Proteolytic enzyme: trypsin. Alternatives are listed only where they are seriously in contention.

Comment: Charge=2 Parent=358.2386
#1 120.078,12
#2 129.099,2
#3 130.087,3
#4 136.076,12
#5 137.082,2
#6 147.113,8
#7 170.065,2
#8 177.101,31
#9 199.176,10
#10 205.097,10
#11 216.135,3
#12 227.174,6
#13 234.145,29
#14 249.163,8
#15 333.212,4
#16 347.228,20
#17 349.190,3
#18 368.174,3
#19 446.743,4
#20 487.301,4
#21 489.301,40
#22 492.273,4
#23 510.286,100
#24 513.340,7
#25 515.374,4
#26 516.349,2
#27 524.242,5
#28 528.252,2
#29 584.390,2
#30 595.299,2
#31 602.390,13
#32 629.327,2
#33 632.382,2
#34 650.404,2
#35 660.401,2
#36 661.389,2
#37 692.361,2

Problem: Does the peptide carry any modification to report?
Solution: None to report.

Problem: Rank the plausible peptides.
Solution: LLGVVSK 98%

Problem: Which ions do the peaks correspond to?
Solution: 489.301 -> y5 | 234.145 -> y2 | 602.390 -> y6 | 147.113 -> y1 | 227.174 -> b2 | 333.212 -> y3 | 130.087 -> y1-NH3 | 216.135 -> y2-H2O

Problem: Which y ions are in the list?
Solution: y1, y2, y3, y5 and y6.

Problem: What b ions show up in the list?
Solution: b2.

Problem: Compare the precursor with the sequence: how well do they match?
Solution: Calculation gives m/z 358.2393, hence an error of -1.9 ppm.